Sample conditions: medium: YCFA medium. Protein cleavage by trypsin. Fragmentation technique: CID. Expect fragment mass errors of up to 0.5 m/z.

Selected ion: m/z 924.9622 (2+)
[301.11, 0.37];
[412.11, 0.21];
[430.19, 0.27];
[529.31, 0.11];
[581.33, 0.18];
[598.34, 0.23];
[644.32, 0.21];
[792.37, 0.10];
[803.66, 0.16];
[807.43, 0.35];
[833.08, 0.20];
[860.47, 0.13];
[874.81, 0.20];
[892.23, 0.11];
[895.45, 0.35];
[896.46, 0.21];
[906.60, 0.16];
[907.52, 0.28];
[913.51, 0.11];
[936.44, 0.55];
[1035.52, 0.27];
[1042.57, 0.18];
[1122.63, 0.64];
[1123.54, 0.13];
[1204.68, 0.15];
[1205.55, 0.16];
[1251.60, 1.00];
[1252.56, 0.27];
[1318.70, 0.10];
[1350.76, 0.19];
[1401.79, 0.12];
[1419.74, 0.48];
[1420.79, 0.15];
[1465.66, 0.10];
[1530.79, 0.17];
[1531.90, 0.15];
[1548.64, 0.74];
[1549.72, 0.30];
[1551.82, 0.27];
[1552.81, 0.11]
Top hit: ALISNVESVEYDVEPGK (99%)
Molecular formula: C81H129N19O30; Theoretical neutral mass: 1847.9153 Da; Backbone bonds with an ion: 12 of 16; Organism: Butyrivibrio fibrisolvens
Peak labels:
[301.11, 0.37] <y3>;
[412.11, 0.21] <?>;
[430.19, 0.27] <y4>;
[529.31, 0.11] <y5>;
[581.33, 0.18] <b6-NH3>;
[598.34, 0.23] <b6>;
[644.32, 0.21] <y6>;
[792.37, 0.10] <?>;
[803.66, 0.16] <?>;
[807.43, 0.35] <y7>;
[833.08, 0.20] <y15 2+>;
[860.47, 0.13] <?>;
[874.81, 0.20] <?>;
[892.23, 0.11] <?>;
[895.45, 0.35] <b9-H2O>;
[896.46, 0.21] <?>;
[906.60, 0.16] <?>;
[907.52, 0.28] <?>;
[913.51, 0.11] <b9>;
[936.44, 0.55] <y8>;
[1035.52, 0.27] <y9>;
[1042.57, 0.18] <b10>;
[1122.63, 0.64] <y10>;
[1123.54, 0.13] <y10 M+1>;
[1204.68, 0.15] <?>;
[1205.55, 0.16] <b11>;
[1251.60, 1.00] <y11>;
[1252.56, 0.27] <y11 M+1>;
[1318.70, 0.10] <?>;
[1350.76, 0.19] <y12>;
[1401.79, 0.12] <b13-H2O>;
[1419.74, 0.48] <b13>;
[1420.79, 0.15] <b13 M+1>;
[1465.66, 0.10] <?>;
[1530.79, 0.17] <b14-H2O>;
[1531.90, 0.15] <b14-H2O M+1>;
[1548.64, 0.74] <b14>;
[1549.72, 0.30] <b14 M+1>;
[1551.82, 0.27] <y14>;
[1552.81, 0.11] <y14 M+1>